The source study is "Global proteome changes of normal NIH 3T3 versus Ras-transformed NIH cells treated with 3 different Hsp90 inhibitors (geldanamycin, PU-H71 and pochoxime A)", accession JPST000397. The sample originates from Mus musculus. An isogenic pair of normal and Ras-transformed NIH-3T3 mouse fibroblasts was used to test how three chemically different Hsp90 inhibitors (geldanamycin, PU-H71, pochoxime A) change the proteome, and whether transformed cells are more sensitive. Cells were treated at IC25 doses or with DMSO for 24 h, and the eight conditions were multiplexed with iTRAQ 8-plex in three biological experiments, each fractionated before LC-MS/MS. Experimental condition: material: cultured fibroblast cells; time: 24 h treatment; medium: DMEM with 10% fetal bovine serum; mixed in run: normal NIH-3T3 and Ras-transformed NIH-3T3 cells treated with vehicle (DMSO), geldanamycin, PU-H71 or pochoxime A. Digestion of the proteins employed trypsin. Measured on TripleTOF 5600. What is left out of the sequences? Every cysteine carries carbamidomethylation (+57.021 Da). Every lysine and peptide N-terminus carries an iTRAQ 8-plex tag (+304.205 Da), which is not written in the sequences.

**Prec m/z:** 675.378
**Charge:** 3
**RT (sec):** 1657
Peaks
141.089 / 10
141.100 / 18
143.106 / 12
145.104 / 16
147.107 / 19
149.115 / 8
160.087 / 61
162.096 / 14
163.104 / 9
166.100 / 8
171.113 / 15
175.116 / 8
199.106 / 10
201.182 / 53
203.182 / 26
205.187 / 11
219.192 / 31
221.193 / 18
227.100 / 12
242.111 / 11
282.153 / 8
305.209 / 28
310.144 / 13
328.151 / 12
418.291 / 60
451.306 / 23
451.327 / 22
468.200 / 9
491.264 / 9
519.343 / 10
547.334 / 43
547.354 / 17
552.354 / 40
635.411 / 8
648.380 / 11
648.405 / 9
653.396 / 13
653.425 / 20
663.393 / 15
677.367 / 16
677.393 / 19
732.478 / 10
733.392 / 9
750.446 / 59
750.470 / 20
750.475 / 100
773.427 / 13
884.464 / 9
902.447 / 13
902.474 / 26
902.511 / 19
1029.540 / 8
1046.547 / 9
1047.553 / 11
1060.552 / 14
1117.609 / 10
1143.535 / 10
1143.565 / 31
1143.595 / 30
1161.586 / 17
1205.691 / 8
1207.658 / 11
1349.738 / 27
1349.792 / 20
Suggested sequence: LEEPETGTIPTTK, 99%
PTMs: only the fixed ones | Molecular formula: C75[13C]14H150N20[15N]2O30 | Monoisotopic mass: 2023.1299 Da | Intensity explained: 27% | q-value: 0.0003 | Protein: Isoform 4 of Cytospin-B (Specc1, Q5SXY1-3) | Protein positions: 8-20
Fragment matches: y1 at 451.327 | y3 at 653.425 | y4 at 750.470 | b1 at 418.291 | b2 at 547.334 | b4 at 773.427 | b5 at 902.474 | b7 at 1060.552 | b8 at 1161.586 | y3-H2O at 635.411 | b5-H2O at 884.464 | b8-H2O at 1143.595 | a2 at 519.343 | a3 at 648.380 | int. PET at 328.151 | whole tag at 305.209